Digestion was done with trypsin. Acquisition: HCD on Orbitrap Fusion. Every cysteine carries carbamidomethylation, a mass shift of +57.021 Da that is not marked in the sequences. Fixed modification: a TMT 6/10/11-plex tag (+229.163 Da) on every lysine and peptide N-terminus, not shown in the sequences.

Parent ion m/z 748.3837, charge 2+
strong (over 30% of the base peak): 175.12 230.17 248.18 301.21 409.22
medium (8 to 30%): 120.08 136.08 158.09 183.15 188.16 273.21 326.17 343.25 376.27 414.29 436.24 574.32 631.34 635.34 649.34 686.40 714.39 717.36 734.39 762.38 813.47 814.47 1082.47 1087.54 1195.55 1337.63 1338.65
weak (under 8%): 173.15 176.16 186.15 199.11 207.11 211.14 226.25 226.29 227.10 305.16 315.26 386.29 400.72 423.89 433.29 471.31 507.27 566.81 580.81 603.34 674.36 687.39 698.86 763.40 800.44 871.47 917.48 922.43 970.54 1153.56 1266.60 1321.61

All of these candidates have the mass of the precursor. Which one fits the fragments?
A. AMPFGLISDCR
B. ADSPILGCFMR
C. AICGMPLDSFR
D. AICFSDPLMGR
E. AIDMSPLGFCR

C: AICGMPLDSFR.

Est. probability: 99%
Fragment assignments:
175.12,y1
409.22,y3
734.39,y6
1082.47,y9
1195.55,y10
301.21,b1
414.29,b2
574.32,b3
631.34,b4
762.38,b5
1087.54,b8
158.09,y1-NH3
305.16,y2-NH3
717.36,y6-NH3
273.21,a1
386.29,a2
183.15,int. PL-CO
211.14,int. PL
326.17,int. PLD
120.08,imm F
230.17,cleaved tag